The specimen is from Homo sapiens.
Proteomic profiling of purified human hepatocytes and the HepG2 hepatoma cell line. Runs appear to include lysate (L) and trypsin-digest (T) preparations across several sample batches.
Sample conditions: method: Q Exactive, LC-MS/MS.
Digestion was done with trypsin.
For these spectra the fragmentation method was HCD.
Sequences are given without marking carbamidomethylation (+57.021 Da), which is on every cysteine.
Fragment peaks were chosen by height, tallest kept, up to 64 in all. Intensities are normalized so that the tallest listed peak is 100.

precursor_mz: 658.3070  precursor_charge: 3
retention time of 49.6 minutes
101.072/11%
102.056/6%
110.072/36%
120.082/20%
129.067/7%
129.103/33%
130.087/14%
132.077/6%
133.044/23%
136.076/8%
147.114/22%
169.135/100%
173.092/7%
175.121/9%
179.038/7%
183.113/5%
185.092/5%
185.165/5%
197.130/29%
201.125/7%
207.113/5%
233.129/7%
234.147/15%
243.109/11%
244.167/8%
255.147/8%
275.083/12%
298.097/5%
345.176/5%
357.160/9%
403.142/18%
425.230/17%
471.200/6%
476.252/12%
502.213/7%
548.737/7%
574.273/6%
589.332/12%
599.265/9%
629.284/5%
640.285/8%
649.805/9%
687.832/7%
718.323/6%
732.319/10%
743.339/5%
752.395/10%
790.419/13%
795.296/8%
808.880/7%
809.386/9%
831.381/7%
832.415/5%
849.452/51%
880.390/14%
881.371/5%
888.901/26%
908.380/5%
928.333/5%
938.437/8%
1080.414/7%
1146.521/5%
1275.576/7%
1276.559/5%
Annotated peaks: y1 at 147.114, y2 at 234.147, y4 at 476.252, y5 at 589.332, y6 at 752.395, y7 at 849.452, y7++ at 425.230, y9 at 1146.521, y10 at 1275.576, y11++ at 687.832, y13++ at 808.880, y14++ at 888.901, y15++ at 938.437, b2 at 197.130, b3 at 357.160, b4 at 471.200, b5 at 599.265, y1-H2O at 129.103, y1-NH3 at 130.087, y3-NH3 at 345.176, y3-NH3++ at 173.092, y7-NH3 at 832.415, y10-H2O++ at 629.284, y12-NH3++ at 743.339, y14-NH3++ at 880.390, a2 at 169.135, int NQ at 243.109, int CN at 275.083, int CH at 298.097, int CNQ at 403.142, int VCNQ at 502.213, immonium Q at 101.072, immonium E at 102.056, immonium H at 110.072, immonium C(cam) at 133.044, immonium Y at 136.076, y13++ isotope at 809.386
Best candidate: PVCNQVECHPYLNQSK - 0.99
Mods: only the fixed ones
Mass error: +3.1 ppm
Intensity explained: 74%
Source protein: Aldo-keto reductase family 1 member C4 (AKR1C4, P17516)
Residues: 186-201
Precursor neutral mass: 1971.899 Da
Order not fixed by the main ion series: C8-H9, N13-Q14